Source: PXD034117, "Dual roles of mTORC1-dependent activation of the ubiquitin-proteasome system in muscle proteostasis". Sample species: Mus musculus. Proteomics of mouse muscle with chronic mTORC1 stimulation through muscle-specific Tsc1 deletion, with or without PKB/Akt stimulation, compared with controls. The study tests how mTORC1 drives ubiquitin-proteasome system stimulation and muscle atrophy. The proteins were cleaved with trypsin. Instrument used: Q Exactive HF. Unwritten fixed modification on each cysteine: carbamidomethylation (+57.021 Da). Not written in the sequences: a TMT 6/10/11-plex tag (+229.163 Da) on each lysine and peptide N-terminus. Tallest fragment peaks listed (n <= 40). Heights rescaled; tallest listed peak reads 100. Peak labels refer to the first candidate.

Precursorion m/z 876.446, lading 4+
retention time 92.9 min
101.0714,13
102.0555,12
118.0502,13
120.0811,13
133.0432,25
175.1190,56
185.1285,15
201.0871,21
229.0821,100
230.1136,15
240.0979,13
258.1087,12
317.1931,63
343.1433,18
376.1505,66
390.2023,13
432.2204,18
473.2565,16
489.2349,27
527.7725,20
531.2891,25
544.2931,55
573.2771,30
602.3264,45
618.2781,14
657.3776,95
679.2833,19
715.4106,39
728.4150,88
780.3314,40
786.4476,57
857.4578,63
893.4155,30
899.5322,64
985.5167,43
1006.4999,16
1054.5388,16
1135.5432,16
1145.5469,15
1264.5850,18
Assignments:
ion	m/z
y1 +R	175.1190
y3 +AA	317.1931
y4 +D	432.2204
y5 +V	531.2891
y6 +A	602.3264
y7 +L	715.4106
y8 +A	786.4476
y9 +L	899.5322
b2 +DQ	473.2565
b3 +A	544.2931
b4 +L	657.3776
b5 +A	728.4150
b6 +E	857.4578
b7 +Q	985.5167
b8 +C	1145.5469
internal AL	185.1285
internal AE	201.0871
internal TQ	230.1136
internal EQ-H2O	240.0979
internal EQ	258.1087
Q immonium	101.0714
E immonium	102.0555
C(cam) immonium	133.0432
Top candidate: DQALAEQCLSALTQCAASGDGNILALAVDAAR
Confidence: 0.90
Other candidates: none in contention
PTMs: only the fixed ones | Elemental formula: C142[13C]4H245N42[15N]O52S2 | Monoisotopic mass: 3501.7395 Da | Organism: Mus musculus | Order not shown by the fragments: D1-Q2, L9-I23